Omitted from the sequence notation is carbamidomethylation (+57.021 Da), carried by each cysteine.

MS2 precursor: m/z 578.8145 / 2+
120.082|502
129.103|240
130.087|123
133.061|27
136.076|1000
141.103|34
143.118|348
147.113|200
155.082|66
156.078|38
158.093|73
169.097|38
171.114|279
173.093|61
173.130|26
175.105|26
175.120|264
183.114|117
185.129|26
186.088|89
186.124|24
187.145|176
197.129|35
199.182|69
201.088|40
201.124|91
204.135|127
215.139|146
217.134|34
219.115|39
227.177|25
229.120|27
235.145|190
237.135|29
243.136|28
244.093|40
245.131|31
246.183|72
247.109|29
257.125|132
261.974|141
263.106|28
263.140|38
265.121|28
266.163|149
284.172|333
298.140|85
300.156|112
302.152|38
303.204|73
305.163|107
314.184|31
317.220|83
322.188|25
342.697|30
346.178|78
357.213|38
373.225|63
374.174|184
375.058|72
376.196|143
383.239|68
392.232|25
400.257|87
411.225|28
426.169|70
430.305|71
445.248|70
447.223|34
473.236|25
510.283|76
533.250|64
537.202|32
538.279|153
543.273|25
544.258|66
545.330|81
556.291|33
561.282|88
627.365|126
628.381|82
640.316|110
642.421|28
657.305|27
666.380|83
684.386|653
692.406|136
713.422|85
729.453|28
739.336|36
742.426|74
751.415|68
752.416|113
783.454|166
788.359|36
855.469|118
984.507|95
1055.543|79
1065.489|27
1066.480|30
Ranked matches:
  [-17.0265]-QVYVGPFVHK (firm)
Molecular formula: C57H81N13O13; Monoisotopic mass: 1155.6077 Da; Intensity explained: 41%; Order not shown by the fragments: Q1-Y3, P6-F7
Annotation:
mz,ion
120.08,Imm-F
129.10,y1-H2O
130.09,y1-NH3
136.08,Imm-Y
147.11,y1
183.11,a2
266.16,y2-H2O
284.17,y2
302.15,GPF internal
314.18,y5++
342.70,y6++
346.18,a3
374.17,b3
383.24,y3
392.23,y7++
445.25,a4
473.24,b4
627.37,y5
684.39,y6
783.45,y7

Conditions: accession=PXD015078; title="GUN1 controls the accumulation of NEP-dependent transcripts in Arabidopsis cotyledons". The specimen is from Arabidopsis thaliana. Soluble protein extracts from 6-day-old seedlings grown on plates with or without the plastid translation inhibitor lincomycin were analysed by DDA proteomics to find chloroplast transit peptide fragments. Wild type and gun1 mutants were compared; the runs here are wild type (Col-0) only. Protein cleavage by trypsin. The mass spectrometer used for acquisition was Q Exactive.